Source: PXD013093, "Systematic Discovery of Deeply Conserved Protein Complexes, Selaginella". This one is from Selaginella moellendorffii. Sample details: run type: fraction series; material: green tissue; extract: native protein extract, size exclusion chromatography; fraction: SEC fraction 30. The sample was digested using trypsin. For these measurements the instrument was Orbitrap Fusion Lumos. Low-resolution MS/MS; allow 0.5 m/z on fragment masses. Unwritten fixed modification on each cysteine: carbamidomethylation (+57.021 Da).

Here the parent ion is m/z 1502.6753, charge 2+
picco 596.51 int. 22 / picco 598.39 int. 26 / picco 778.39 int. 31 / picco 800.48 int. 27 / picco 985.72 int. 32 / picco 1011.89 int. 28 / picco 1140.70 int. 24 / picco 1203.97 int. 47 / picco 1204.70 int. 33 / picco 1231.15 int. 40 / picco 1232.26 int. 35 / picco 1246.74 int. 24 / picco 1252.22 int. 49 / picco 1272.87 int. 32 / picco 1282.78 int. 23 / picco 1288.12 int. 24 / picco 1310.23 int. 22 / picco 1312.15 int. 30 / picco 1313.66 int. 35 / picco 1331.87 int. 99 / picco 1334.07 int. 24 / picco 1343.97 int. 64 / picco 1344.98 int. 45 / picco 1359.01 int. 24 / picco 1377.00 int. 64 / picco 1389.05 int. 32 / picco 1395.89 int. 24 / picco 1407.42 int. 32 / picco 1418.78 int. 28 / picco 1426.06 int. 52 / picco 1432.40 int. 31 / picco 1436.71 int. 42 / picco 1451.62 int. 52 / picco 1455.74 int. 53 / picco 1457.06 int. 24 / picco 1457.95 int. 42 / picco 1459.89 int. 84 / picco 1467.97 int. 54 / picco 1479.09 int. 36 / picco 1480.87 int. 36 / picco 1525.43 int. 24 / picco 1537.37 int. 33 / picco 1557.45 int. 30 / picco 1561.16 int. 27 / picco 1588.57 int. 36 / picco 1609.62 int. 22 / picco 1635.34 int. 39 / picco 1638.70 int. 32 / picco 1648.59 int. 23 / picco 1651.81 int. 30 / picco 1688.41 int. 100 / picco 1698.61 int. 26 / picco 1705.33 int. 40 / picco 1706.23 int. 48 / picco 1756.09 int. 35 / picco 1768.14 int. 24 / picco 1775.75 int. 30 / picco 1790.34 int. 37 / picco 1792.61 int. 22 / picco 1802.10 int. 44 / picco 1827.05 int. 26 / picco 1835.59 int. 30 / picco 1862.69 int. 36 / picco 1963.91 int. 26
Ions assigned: 778.39 [y6]; 1203.97 [y9 +DFY]; 1331.87 [y11 +GA]; 1775.75 [y15]; 985.72 [b9]; 1802.10 [b17]; 1282.78 [b12-H2O]; 1395.89 [b13-H2O]
Leading candidate: SWIAEDALVEDALLM[Oxidation]GADFYETDEER, possible